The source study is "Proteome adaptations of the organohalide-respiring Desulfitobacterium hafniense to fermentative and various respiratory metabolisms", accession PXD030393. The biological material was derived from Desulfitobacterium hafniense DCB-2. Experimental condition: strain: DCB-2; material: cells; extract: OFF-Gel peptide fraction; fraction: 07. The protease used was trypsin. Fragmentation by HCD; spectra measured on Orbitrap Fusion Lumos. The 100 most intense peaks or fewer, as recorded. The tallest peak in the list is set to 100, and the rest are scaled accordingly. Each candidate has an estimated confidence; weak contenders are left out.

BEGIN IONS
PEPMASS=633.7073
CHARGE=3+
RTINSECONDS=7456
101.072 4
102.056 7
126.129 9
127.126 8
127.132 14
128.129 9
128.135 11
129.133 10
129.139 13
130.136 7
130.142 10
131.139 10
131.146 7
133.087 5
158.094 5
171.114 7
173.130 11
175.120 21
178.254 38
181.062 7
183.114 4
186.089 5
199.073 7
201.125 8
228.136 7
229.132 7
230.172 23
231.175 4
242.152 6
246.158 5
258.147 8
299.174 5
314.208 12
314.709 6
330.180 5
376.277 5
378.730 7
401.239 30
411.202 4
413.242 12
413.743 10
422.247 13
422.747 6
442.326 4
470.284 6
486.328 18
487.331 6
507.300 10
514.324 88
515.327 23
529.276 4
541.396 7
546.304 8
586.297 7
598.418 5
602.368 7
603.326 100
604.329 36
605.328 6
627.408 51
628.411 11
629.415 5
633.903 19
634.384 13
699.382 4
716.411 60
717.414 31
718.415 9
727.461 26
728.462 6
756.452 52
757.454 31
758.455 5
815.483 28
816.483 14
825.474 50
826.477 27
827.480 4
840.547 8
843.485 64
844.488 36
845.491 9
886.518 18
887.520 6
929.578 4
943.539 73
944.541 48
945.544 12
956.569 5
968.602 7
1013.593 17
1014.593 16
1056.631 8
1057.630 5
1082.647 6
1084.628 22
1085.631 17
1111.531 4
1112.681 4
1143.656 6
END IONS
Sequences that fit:
  (tmt)-GNLLESIGAVLGQATAR, probability 99%
PTMs: a TMT 6/10/11-plex tag on the N-terminus; Calculated monoisotopic mass: 1898.0788 Da; Matched intensity: 83%; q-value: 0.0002; From protein: DNA mismatch repair protein MutL (mutL, B8FWE6); Protein positions: 204-220; Species: Desulfitobacterium hafniense; Precursor neutral mass: 1898.100 Da; Order not shown by the fragments: G1-N2, Q13-T15
Explained peaks: 175.12 = y1+, 246.16 = y2+, 546.30 = y5+, 603.33 = y6+, 716.41 = y7+, 815.48 = y8+, 886.52 = y9+, 943.54 = y10+, 1056.63 = y11+, 1143.66 = y12+, 401.24 = b2+, 514.32 = b3+, 627.41 = b4+, 756.45 = b5+, 843.49 = b6+, 956.57 = b7+, 1013.59 = b8+, 1084.63 = b9+, 158.09 = y1-NH3+, 229.13 = y2-NH3+, 330.18 = y3-NH3+, 529.28 = y5-NH3+, 586.30 = y6-NH3+, 699.38 = y7-NH3+, 825.47 = b6-H2O+, 486.33 = a3+, 728.46 = a5+, 171.11 = IG internal, 173.13 = SI-CO internal, 183.11 = SI-H2O internal, 186.09 = GQ internal, 201.13 = SI internal, 228.14 = NL internal, 242.15 = IGA internal, 258.15 = SIG internal, 299.17 = LGQ internal, 101.07 = Q immonium, 102.06 = E immonium, 230.17 = intact tag, 126.13 = reporter, 127.13 = reporter, 127.13 = reporter, 128.13 = reporter, 128.14 = reporter, 129.13 = reporter, 129.14 = reporter, 130.14 = reporter, 130.14 = reporter, 131.14 = reporter, 131.15 = reporter, 231.18 = intact tag M+1, 487.33 = a3+ M+1, 515.33 = b3+ M+1, 604.33 = y6+ M+1, 605.33 = y6+ M+2, 628.41 = b4+ M+1, 629.42 = b4+ M+2, 717.41 = y7+ M+1, 718.42 = y7+ M+2, 757.45 = b5+ M+1, 758.46 = b5+ M+2, 816.48 = y8+ M+1, 826.48 = b6-H2O+ M+1, 827.48 = b6-H2O+ M+2, 844.49 = b6+ M+1, 845.49 = b6+ M+2, 887.52 = y9+ M+1, 944.54 = y10+ M+1, 945.54 = y10+ M+2, 1014.59 = b8+ M+1, 1057.63 = y11+ M+1, 1085.63 = b9+ M+1